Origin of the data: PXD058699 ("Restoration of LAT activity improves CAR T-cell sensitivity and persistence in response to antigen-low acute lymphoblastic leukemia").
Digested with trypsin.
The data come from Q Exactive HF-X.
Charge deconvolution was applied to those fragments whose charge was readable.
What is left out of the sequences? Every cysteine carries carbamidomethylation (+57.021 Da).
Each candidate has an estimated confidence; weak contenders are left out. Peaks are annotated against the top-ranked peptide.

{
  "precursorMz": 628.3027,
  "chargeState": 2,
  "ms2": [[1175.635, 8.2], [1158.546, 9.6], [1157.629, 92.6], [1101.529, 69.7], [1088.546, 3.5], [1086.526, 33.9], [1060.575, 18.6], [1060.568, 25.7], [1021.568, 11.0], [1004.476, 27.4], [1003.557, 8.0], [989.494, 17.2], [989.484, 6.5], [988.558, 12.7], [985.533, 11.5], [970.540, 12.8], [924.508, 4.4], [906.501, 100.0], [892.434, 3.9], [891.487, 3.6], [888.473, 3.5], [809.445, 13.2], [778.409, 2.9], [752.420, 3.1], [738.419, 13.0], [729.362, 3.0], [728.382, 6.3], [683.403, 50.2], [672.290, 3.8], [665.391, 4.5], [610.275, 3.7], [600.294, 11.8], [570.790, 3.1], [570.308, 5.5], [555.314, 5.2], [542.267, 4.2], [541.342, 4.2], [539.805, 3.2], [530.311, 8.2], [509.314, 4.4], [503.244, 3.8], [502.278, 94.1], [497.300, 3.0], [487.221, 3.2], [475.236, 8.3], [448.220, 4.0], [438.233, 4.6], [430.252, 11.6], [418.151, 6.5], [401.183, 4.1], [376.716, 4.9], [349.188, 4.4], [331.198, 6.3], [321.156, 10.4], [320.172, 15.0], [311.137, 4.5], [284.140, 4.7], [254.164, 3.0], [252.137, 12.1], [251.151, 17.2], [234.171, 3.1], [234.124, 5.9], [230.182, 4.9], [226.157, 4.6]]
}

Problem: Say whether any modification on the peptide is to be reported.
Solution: Yes, this peptide carries phosphorylation on S6.

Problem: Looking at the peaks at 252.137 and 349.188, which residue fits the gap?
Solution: The peaks are 97.051 apart, matching proline (P) with residue mass 97.053.

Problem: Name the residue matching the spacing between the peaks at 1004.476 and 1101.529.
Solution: The difference is 97.053, which corresponds to proline (P), residue mass 97.053.

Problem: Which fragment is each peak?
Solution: 234.124 = b3-H2O, 252.137 = b3, 254.164 = internal PR, 284.140 = internal PW, 349.188 = b4, 376.716 = y6-H3PO4^2+, 430.252 = y3, 475.236 = b6-H3PO4, 502.278 = y9-H3PO4^2+, 542.267 = y9-H2O^2+, 672.290 = internal PPGS[Phospho]PR, 683.403 = y5, 728.382 = b8-H3PO4, 752.420 = y6-H3PO4, 809.445 = y7-H3PO4, 906.501 = y8-H3PO4, 1003.557 = y9-H3PO4, 1004.476 = y8, 1060.568 = y10-H3PO4, 1101.529 = y9, 1158.546 = y10

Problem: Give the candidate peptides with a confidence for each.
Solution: PGPPGS[Phospho]PRPWK [0.99]

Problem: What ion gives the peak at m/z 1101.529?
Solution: The identity of the m/z 1101.529 peak is y9: the last 9 residues (PPGSPRPWK), charge 1+.

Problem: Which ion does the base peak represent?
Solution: m/z: 906.501 | Ion: y8-H3PO4 | Description: the last 8 residues (PGSPRPWK), charge 1+ after loss of phosphoric acid

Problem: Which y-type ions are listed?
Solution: y3, y5, y8, y9 and y10.